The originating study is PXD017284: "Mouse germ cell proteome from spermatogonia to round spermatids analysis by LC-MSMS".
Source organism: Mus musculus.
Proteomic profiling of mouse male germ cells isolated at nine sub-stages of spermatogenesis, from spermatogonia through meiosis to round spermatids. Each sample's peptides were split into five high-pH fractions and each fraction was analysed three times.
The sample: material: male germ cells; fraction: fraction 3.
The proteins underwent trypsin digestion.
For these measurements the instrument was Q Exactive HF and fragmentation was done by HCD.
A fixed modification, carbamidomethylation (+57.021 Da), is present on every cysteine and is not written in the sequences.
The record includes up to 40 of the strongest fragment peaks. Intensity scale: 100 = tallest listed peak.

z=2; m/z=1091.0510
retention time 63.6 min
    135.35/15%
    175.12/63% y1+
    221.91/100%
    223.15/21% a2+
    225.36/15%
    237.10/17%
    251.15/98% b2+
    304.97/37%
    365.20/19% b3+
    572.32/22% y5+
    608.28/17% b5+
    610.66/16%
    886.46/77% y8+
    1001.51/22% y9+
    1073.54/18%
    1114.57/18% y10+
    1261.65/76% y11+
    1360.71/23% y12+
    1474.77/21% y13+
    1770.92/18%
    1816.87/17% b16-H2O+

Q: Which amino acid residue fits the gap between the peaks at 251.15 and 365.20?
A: Gap of 114.05 observed, consistent with residue mass 114.04 for asparagine (N).

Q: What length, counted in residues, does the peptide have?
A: The peptide has 19 residues.

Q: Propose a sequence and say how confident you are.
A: LHNQDVNVFLDSNLPQATR
ID confidence: 0.99

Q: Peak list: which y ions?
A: y1, y5, y8, y9, y10, y11, y12 and y13.

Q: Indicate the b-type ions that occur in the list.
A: b2, b3 and b5.

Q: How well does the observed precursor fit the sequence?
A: Theoretical m/z = 1091.0560, thus error = -4.6 ppm.